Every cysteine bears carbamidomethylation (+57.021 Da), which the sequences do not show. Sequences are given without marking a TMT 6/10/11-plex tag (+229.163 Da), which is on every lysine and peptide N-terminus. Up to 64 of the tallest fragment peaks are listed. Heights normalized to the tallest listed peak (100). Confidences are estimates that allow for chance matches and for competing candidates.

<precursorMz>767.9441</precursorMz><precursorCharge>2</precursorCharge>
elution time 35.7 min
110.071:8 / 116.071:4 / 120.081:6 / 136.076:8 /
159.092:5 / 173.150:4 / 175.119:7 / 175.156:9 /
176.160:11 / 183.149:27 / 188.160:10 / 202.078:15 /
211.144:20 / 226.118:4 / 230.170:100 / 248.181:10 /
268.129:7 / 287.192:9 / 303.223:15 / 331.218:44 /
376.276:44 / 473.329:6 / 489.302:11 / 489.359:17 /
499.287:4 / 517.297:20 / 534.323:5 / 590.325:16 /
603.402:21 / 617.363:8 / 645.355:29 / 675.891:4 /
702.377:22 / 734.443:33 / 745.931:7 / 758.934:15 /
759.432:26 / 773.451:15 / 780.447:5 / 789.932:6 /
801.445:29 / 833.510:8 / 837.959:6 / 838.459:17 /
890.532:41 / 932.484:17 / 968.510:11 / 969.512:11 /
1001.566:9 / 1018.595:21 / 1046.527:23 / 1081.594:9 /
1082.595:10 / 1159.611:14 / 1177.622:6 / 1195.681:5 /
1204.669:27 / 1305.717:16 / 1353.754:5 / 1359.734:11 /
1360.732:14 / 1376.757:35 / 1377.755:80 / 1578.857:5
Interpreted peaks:
m/z 376.276: y1 +K
m/z 489.359: y2 +L
m/z 603.402: y3 +N
m/z 734.443: y4 +M
m/z 833.510: y5 +V
m/z 890.532: y6 +G
m/z 1018.595: y7 +Q
m/z 1204.669: y8 +W
m/z 331.218: b1 +T
m/z 517.297: b2 +W
m/z 645.355: b3 +Q
m/z 702.377: b4 +G
m/z 801.445: b5 +V
m/z 932.484: b6 +M
m/z 1046.527: b7 +N
m/z 1159.611: b8 +L
m/z 1001.566: y7-17
m/z 499.287: b2-18
m/z 303.223: a1
m/z 489.302: a2
m/z 617.363: a3
m/z 773.451: a5
m/z 758.934: precursor-18^2
m/z 759.432: precursor-17^2
m/z 159.092: imm(W)
m/z 230.170: cleaved tag
Top candidate: TWQGVMNLK (0.99)
PTMs: only the fixed ones
Molecular formula: C64[13C]8H117N15[15N]2O17S
Precursor error: -0.4 ppm
Termini: one end was not made by the enzyme

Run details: The sample was sourced from Chryseobacterium sp. P567. Sample conditions: strain: WX1; material: cells; time: 24 h; medium: doxycycline degradation medium. Proteins were cut into peptides with trypsin. The instrument was Orbitrap Exploris 480, and the fragmentation method was HCD.